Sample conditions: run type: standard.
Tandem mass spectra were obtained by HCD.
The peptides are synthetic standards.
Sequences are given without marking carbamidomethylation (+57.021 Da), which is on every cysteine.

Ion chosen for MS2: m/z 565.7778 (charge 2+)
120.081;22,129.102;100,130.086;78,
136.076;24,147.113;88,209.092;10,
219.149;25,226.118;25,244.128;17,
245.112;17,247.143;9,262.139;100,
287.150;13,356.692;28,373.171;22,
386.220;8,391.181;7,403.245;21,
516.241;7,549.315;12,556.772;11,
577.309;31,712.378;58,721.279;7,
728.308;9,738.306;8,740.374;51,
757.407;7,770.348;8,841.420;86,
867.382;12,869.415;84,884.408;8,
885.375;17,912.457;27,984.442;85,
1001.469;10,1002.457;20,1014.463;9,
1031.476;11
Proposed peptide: VFRSSYEDK
Est. probability: 99%
Alternative assignments: none found
Mods: none; Calculated monoisotopic mass: 1129.5404 Da; Precursor mass error: +0.6 ppm; Share of listed intensity explained: 84%; Precursor neutral mass: 1129.541 Da; Stretches of unproven order: none
Marked peaks: 120.081 = F immonium, 129.102 = y1-H2O, 130.086 = y1-NH3, 136.076 = Y immonium, 147.113 = y1, 219.149 = a2, 244.128 = y2-H2O, 245.112 = y2-NH3, 247.143 = b2, 262.139 = y2, 373.171 = y3-H2O, 386.220 = b3-NH3, 391.181 = y3, 403.245 = b3, 516.241 = y8++, 549.315 = a5, 556.772 = p-H2O++, 577.309 = b5, 712.378 = a6, 728.308 = y6, 740.374 = b6, 841.420 = a7, 867.382 = y7-NH3, 869.415 = b7, 884.408 = y7, 984.442 = b8, 1031.476 = y8